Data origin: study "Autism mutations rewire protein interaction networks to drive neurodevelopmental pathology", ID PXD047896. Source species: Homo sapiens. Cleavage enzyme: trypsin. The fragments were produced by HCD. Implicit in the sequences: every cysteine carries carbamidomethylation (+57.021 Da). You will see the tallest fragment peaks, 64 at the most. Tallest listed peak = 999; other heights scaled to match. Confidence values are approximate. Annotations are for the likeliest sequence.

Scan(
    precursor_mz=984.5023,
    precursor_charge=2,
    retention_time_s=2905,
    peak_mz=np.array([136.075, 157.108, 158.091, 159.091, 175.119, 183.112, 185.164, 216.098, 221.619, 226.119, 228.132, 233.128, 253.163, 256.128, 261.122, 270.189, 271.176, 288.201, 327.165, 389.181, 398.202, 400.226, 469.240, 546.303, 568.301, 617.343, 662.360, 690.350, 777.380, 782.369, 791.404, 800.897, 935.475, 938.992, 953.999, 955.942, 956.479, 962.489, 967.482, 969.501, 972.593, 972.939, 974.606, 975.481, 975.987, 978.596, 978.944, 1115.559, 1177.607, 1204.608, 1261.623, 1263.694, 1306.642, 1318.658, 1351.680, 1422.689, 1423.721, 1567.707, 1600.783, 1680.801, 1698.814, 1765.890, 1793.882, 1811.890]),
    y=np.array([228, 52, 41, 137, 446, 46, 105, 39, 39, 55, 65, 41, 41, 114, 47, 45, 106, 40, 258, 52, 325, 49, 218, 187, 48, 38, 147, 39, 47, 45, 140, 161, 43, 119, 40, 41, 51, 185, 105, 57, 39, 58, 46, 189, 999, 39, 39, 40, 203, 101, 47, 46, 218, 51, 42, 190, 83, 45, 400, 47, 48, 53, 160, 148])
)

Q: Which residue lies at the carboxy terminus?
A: Arginine (R).

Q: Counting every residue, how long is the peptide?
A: It has 16 residues.

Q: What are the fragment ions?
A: 175.12 y1, 288.20 y2, 662.36 y5, 791.40 y6, 1204.61 y10, 1351.68 y11, 1422.69 y12, 1698.81 y14, 1811.89 y15, 270.19 b2, 546.30 b4, 617.34 b5, 935.48 b8, 1177.61 b10, 1306.64 b11, 1567.71 b13, 1680.80 b14, 1793.88 b15, 157.11 y1-18, 158.09 y1-17, 271.18 y2-17, 253.16 b2-17, 1765.89 a15, 975.48 precursor-18^2, 975.99 precursor-17^2, 228.13 int. NI

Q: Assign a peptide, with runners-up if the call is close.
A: RLFEAFGNIEECTILR
Confidence: 99%
Other candidates: none in contention

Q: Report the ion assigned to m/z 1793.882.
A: m/z 1793.882 corresponds to b15, i.e. the first 15 residues (RLFEAFGNIEECTIL), charge 1+.

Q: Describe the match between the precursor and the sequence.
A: Taking 984.5040 as the calculated m/z, the error equals -1.7 ppm.

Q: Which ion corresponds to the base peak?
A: m/z 975.987 represents precursor-17^2, namely the whole peptide after loss of ammonia.

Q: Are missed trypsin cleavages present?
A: 1 missed: after R1.